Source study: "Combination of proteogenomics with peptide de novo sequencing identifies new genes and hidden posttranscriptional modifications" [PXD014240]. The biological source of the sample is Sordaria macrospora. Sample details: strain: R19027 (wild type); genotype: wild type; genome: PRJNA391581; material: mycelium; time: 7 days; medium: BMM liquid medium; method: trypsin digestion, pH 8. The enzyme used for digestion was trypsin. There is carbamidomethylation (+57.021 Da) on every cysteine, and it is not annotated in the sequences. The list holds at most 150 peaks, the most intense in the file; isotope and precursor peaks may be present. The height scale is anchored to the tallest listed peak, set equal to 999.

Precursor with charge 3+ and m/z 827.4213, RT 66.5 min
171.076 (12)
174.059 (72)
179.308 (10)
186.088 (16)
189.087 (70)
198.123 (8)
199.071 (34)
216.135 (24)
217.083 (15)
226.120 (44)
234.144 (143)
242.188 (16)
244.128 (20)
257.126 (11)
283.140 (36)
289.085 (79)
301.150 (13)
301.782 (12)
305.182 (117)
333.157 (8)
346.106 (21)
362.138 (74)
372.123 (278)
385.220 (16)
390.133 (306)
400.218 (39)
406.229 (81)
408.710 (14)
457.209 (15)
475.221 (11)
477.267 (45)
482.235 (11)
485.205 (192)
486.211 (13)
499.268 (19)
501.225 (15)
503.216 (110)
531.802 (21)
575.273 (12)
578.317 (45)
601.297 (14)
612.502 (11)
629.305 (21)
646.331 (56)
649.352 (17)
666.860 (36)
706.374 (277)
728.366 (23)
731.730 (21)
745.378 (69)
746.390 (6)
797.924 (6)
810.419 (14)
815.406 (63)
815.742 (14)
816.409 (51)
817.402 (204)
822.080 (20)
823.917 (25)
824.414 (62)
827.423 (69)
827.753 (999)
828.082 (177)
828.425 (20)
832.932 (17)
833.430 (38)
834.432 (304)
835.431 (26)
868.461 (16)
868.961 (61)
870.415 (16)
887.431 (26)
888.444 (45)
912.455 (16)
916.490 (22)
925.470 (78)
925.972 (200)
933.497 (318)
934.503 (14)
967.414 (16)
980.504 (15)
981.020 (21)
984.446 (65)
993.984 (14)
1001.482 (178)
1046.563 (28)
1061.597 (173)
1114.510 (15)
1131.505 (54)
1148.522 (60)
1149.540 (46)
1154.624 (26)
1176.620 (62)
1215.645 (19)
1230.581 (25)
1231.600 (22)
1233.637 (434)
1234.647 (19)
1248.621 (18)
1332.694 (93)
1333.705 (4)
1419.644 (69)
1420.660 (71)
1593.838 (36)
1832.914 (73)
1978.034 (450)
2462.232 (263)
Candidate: [Acetyl]-MDTIKNAANFVGDKVQGATATASK
Assignment confidence: 99%
Mods: acetylation on the N-terminus
Bond coverage: 22 of 23
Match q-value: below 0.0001
Precursor neutral mass: 2479.242 Da
Stretches of unproven order: S23-K24
Matched peaks: 234.14 (y2); 305.18 (y3); 406.23 (y4); 477.27 (y5); 578.32 (y6); 649.35 (y7); 706.37 (y8); 834.43 (y9); 933.50 (y10); 1061.60 (y11); 1176.62 (y12); 1233.64 (y13); 1332.69 (y14); 666.86 (y14^2); 1593.84 (y16); 832.93 (y17^2); 868.46 (y18^2); 925.47 (y19^2); 1978.03 (y20); 174.06 (b1); 289.09 (b2); 390.13 (b3); 503.22 (b4); 887.43 (b8); 1001.48 (b9); 1419.64 (b13); 823.92 (b15^2); 216.14 (y2-H2O); 817.40 (y9-NH3); 408.71 (y9-H2O^2); 1215.65 (y13-H2O); 824.41 (y17-NH3^2); 1832.91 (y19-NH3); 980.50 (y20-H2O^2); 981.02 (y20-NH3^2); 372.12 (b3-H2O); 485.21 (b4-H2O); 870.42 (b8-NH3); 984.45 (b9-NH3); 1131.51 (b10-NH3); 1230.58 (b11-NH3); 815.41 (b15-NH3^2); 993.98 (b19-NH3^2); 362.14 (a3); 475.22 (a4); 827.42 (parent^3); 186.09 (internal NA); 189.09 (internal DT-CO); 199.07 (internal DT-H2O); 217.08 (internal DT); 242.19 (internal IK); 244.13 (internal DK); 257.13 (internal NAA); 301.15 (internal GDK); 333.16 (internal ANF); 385.22 (internal KNAA); 400.22 (internal VGDK); 486.21 (b4-H2O+i); 835.43 (y9+i); 934.50 (y10+i); 1234.65 (y13+i); 1333.71 (y14+i)